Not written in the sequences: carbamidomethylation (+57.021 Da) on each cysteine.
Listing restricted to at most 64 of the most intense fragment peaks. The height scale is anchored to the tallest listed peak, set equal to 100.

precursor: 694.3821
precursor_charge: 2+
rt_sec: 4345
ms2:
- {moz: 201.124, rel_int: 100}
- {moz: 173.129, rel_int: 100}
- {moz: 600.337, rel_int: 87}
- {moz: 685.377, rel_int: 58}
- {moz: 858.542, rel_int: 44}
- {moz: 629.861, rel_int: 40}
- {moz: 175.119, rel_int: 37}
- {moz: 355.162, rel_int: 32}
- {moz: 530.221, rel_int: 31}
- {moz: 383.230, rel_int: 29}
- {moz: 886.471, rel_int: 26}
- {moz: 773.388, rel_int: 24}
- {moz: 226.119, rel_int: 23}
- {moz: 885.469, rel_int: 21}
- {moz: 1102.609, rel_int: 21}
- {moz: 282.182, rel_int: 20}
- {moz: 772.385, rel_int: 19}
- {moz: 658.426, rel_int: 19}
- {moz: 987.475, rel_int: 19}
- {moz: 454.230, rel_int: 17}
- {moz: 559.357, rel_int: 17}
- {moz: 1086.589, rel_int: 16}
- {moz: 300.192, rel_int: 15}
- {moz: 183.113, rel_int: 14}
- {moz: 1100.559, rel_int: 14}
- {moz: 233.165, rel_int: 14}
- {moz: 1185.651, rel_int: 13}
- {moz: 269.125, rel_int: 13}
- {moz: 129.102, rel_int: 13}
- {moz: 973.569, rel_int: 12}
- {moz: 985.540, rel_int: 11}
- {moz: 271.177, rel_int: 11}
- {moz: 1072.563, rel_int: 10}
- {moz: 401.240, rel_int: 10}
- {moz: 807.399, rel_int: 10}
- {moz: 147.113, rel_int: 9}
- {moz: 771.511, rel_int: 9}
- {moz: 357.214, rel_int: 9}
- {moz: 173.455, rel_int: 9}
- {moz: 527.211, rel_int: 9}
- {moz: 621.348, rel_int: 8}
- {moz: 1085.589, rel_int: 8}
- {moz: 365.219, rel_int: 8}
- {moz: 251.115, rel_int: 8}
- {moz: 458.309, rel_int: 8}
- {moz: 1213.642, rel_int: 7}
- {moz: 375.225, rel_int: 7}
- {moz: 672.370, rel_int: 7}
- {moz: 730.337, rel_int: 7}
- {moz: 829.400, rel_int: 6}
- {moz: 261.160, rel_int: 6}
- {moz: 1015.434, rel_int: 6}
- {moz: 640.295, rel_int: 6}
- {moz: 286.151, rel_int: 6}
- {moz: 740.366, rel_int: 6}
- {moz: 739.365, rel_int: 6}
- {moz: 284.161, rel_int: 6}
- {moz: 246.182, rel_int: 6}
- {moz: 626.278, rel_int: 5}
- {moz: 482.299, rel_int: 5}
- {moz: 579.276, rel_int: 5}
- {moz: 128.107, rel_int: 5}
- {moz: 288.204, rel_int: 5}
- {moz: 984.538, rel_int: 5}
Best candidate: EREDSIVTGIIR (prob. 99%)
Modified residues: none
Formula: C58H102N18O21
Theoretical neutral mass: 1386.7467 Da
Share of listed intensity explained: 36%
Backbone bonds with an ion: 11 of 11
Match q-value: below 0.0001
Source protein: Transcription termination/antitermination protein NusA (nusA, D5RDJ3)
Location: 138-149
Measured neutral mass: 1386.750 Da
Order not fixed by the main ion series: none
Matched peaks: 175.119 [y1+], 288.204 [y2+], 458.309 [y4+], 559.357 [y5+], 658.426 [y6+], 771.511 [y7+], 858.542 [y8+], 973.569 [y9+], 1102.609 [y10+], 629.861 [y11++], 286.151 [b2+], 530.221 [b4+], 730.337 [b6+], 829.400 [b7+], 987.475 [b9+], 1100.559 [b10+], 1213.642 [b11+], 271.177 [y2-NH3+], 1085.589 [y10-NH3+], 621.348 [y11-NH3++], 269.125 [b2-NH3+], 1072.563 [a10+], 1185.651 [a11+], 685.377 [parent-H2O++]
Likely also present: TVVTVLGDPQEVK (2+, m/z 692.89): 147.113 [y1+], 201.124 [b2+], 246.182 [y2+], 300.192 [b3+], 375.225 [y3+], 401.240 [b4+], 600.337 [y5+], 772.385 [y7+], 885.469 [y8+], 984.538 [y9+]

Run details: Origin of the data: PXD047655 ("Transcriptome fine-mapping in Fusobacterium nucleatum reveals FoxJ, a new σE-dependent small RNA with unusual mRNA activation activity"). Organism(s): Fusobacterium nucleatum subsp. nucleatum ATCC 23726. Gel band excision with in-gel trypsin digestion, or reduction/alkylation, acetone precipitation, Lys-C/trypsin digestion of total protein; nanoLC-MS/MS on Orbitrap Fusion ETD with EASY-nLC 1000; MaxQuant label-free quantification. Experimental condition: strain: ATCC 23726; material: cells; genome: NZ_CP028109.1. The digestion used trypsin. Instrument: Orbitrap Fusion (fragmentation by HCD).